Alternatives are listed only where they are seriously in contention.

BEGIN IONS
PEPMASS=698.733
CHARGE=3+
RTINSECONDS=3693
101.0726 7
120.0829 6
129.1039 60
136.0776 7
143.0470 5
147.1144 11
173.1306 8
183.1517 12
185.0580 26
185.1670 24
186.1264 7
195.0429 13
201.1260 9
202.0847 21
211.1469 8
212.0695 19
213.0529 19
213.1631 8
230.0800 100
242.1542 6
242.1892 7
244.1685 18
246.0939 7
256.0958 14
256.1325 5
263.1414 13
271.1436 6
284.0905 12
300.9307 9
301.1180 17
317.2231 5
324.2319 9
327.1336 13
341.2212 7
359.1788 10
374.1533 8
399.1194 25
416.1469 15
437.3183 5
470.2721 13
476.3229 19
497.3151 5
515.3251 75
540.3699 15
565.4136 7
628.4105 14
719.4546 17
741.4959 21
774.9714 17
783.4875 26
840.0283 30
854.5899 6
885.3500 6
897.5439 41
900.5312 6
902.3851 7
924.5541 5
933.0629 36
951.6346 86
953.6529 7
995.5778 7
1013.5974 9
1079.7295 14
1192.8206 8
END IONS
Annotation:
147.11  y1
317.22  y3
515.33  y5
628.41  y6
741.50  y7
854.59  y8
951.63  y9
476.32  y9++
1079.73  y10
540.37  y10++
1192.82  y11
719.45  y13++
783.49  y14++
840.03  y15++
897.54  y16++
933.06  y17++
230.08  b2
301.12  b3
416.15  b4
902.39  b8
129.10  y1-H2O
242.19  y2-H2O
201.13  y4-NH3++
497.32  y5-H2O
774.97  y14-NH3++
924.55  y17-NH3++
212.07  b2-H2O
213.05  b2-NH3
284.09  b3-NH3
399.12  b4-NH3
885.35  b8-NH3
202.08  a2
183.15  int. PI-CO
211.15  int. PI
242.15  int. LQ
246.09  int. NM
256.13  int. PTG
324.23  int. PIL
359.18  int. NML
374.15  int. QNM
437.32  int. PILI
101.07  immonium Q
Candidate: DNADLQNMLKPILIPTGIK, 0.99
Modifications: none; Elemental formula: C93H160N24O28S; Theoretical neutral mass: 2093.1555 Da; Matched intensity: 78%; Bonds covered: 14 of 18; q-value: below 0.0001; Protein match: dUTP diphosphatase (KIJ12_00165, A0A9Q3STV9); Protein positions: 63-81; Neutral mass: 2093.177 Da

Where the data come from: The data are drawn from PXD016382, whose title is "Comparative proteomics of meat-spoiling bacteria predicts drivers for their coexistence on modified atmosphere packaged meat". Sample details: material: bacterial cells; medium: meat simulation medium; time: exponential growth phase. The proteins were cleaved with trypsin. MS/MS on Q Exactive HF-X, fragmentation by HCD.